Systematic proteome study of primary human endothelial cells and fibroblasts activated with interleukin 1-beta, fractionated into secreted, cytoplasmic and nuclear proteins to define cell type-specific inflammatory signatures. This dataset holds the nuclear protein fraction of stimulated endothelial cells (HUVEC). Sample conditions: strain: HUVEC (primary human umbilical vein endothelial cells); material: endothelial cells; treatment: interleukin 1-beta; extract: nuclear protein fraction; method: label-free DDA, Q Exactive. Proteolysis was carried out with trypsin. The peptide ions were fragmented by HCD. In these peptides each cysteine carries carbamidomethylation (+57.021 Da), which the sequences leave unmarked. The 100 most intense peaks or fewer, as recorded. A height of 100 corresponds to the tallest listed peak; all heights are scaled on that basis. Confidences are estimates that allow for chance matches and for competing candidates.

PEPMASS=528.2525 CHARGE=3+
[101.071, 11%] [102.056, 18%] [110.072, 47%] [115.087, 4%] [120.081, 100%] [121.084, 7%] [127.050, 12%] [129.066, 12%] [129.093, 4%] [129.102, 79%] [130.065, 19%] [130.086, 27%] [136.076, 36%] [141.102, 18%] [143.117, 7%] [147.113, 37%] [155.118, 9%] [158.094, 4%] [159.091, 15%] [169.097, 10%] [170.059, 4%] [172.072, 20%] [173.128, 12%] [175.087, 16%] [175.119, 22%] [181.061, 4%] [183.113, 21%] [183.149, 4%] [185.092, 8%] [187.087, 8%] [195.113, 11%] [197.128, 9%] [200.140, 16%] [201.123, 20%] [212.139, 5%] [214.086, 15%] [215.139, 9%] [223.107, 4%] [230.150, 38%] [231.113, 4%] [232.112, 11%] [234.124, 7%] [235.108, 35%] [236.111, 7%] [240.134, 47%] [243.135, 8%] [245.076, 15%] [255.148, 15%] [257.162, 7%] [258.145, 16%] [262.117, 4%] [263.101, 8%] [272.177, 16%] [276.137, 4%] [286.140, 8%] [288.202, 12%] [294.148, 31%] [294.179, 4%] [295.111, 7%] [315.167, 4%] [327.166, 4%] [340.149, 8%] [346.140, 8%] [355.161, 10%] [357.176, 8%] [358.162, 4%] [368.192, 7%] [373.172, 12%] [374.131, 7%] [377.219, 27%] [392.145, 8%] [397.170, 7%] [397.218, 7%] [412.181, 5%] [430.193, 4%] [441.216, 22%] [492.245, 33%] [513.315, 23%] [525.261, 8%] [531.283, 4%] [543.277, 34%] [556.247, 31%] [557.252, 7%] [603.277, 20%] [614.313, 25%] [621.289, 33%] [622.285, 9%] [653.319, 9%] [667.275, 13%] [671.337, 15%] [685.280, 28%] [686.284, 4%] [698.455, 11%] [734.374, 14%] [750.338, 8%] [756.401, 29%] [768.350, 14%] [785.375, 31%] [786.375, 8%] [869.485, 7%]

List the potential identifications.
KEDLGAGNLEDFM[+15.9949]K (near certain)

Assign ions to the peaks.
| m/z | ion |
|---|---|
| 147.113 | y1 |
| 294.148 | y2 |
| 441.216 | y3 |
| 556.247 | y4 |
| 685.280 | y5 |
| 258.145 | b2 |
| 373.172 | b3 |
| 187.087 | b3++ |
| 543.277 | b5 |
| 614.313 | b6 |
| 671.337 | b7 |
| 785.375 | b8 |
| 129.102 | y1-H2O |
| 130.086 | y1-NH3 |
| 276.137 | y2-H2O |
| 377.219 | y3-CH4SO |
| 492.245 | y4-CH4SO |
| 621.289 | y5-CH4SO |
| 667.275 | y5-H2O |
| 734.374 | y6-CH4SO |
| 240.134 | b2-H2O |
| 355.161 | b3-H2O |
| 525.261 | b5-H2O |
| 653.319 | b7-H2O |
| 327.166 | b7-H2O++ |
| 768.350 | b8-NH3 |
| 230.150 | a2 |
| 286.140 | int DLG |
| 340.149 | int EDL-H2O |
| 357.176 | int NLE |
| 358.162 | int EDL |
| 392.145 | int EDF |
| 102.056 | imm. E |
| 120.081 | imm. F |
| 121.084 | imm. F M+1 |
| 557.252 | y4 M+1 |
| 686.284 | y5 M+1 |
| 786.375 | b8 M+1 |

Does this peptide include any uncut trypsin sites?
It contains 1, located after K1.

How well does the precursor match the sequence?
By calculation the m/z is 528.2521, which means an error of +0.8 ppm.

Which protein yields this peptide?
GTPase IMAP family member 8 (GIMAP8, Q8ND71), residues 567 to 580.